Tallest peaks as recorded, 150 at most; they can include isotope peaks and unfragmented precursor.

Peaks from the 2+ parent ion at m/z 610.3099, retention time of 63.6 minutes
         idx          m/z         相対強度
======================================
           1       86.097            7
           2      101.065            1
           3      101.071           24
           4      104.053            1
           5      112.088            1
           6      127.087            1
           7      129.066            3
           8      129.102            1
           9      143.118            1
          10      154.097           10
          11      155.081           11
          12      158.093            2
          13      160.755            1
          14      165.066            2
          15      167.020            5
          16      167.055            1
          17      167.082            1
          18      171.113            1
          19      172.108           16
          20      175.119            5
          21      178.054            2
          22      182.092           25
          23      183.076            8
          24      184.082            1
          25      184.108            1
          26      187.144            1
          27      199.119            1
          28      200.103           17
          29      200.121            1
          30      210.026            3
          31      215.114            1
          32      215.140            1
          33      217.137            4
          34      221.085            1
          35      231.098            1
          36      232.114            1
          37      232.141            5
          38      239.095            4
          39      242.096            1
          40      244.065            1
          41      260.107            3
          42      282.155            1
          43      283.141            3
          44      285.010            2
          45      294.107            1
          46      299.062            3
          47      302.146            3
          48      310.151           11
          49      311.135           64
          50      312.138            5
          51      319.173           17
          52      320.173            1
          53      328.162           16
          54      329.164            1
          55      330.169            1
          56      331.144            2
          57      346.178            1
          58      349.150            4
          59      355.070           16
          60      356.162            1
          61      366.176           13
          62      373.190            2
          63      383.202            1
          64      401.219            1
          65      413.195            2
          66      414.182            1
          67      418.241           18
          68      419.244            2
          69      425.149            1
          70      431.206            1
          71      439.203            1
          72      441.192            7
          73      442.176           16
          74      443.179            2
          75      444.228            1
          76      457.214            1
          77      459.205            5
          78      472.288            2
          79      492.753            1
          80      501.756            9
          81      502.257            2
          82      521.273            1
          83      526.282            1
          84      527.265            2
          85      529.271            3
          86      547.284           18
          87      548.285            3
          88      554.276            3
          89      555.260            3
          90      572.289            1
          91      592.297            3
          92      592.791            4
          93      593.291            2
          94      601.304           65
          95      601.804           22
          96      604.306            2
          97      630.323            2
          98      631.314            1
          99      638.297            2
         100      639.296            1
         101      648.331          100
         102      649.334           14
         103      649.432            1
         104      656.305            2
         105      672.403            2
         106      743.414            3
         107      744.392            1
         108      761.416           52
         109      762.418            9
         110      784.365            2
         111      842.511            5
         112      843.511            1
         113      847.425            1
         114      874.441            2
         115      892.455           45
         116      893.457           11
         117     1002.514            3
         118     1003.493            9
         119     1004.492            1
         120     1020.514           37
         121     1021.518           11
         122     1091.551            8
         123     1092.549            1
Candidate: QAQMITEVSGR (almost certain)
Modified residues: none
Chemical formula: C49H86N16O18S
Calculated mass: 1218.6027 Da
Explained intensity: 84%
Precursor neutral mass: 1218.605 Da
Order taken from the database: none
What each peak is:
y1 175.12
y2 232.14
y3 319.17
y4 418.24
y5 547.28
y6 648.33
y7 761.42
y8 892.46
y9 1020.51
y10 1091.55
b2 200.10
b3 328.16
b4 459.21
b5 572.29
y1-NH3 158.09
y2-NH3 215.11
y3-NH3 302.15
y4-NH3 401.22
y5-H2O 529.27
y6-H2O 630.32
y7-NH3 744.39
y8-H2O 874.44
y9-NH3 1003.49
y9-H2O(2+) 501.76
b2-H2O 182.09
b2-NH3 183.08
b3-H2O 310.15
b3-NH3 311.14
b4-H2O 441.19
b4-NH3 442.18
b5-H2O 554.28
b5-NH3 555.26
b6-NH3 656.31
b7-H2O 784.37
a1 101.07
a2 172.11
a4 431.21
precursor-H2O(2+) 601.30
int(IT-CO) 187.14
int(IT) 215.14
int(TE) 231.10
int(QM) 260.11
int(TEV) 330.17
int(AQM) 331.14
int(MIT) 346.18
int(QMI) 373.19
int(AQMI) 444.23
imm(L/I) 86.10
imm(M) 104.05
imm(R-NH3) 112.09
b2-NH3+i 184.08
b3-NH3+i 312.14
y3+i 320.17
b3+i 329.16
y4+i 419.24
b4-NH3+i 443.18
y9-H2O(2+)+i 502.26
y5+i 548.29
precursor-H2O(2+)+i 601.80
y6+i 649.33
y7+i 762.42
y8+i 893.46
y9-NH3+i 1004.49
y9+i 1021.52
y10+i 1092.55

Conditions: The biological source of the sample is Arabidopsis thaliana. The sample: strain: Col-0; material: flower buds. Enzyme: trypsin. Spectrometer: Q Exactive.